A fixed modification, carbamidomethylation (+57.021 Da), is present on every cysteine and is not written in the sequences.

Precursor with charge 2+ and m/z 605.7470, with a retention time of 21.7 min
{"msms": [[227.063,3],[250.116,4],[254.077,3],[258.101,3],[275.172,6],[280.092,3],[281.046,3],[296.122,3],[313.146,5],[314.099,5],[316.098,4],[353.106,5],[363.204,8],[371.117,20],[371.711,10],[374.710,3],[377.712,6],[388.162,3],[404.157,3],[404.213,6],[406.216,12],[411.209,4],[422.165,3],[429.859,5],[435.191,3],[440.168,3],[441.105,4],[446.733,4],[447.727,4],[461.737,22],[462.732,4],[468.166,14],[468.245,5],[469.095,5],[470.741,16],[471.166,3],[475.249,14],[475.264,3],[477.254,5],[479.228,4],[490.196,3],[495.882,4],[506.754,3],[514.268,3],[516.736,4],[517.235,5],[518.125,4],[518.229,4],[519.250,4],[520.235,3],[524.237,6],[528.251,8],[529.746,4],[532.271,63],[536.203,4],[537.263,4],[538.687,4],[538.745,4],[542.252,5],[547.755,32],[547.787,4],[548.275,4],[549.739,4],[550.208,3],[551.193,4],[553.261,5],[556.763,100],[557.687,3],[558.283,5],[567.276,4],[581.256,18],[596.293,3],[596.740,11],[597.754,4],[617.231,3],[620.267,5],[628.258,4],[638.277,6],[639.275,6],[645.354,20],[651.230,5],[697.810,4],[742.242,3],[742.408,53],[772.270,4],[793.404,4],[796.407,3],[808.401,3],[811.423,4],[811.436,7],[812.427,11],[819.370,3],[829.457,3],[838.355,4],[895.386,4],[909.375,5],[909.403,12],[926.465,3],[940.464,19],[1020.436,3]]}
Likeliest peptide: GDES[Phospho]PLGAEGAK
Certainty: 0.99
Share of listed intensity explained: 54%
Bonds covered: 7 of 11
Taxon: Homo sapiens
Measured neutral mass: 1209.479 Da
Assignments:
- 275.172: y(3)
- 404.213: y(4)
- 475.249: y(5)
- 532.271: y(6)
- 645.354: y(7)
- 742.408: y(8)
- 371.711: y(8)++
- 909.403: y(9)
- 469.095: b(4)
- 406.216: y(9)-H3PO4++
- 940.464: y(10)-H3PO4
- 1020.436: y(10)-H2O
- 470.741: y(10)-H3PO4++
- 528.251: y(11)-H3PO4++
- 371.117: b(4)-H3PO4
- 468.166: b(5)-H3PO4
- 581.256: b(6)-H3PO4
- 638.277: b(7)-H3PO4
- 838.355: b(9)-H3PO4
- 556.763: p-H3PO4++
- 596.740: p-H2O++
- 468.245: internal PLGAE

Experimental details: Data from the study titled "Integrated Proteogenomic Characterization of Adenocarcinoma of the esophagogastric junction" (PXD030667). Sampled organism(s): Homo sapiens. Tissue ground in liquid nitrogen, Triton X-100 lysis, TCA precipitation, trypsin digestion; IMAC phosphopeptide enrichment for phosphoproteome; nanoElute nanoLC on 25 cm C18 column, timsTOF Pro in PASEF mode. Digestion: trypsin.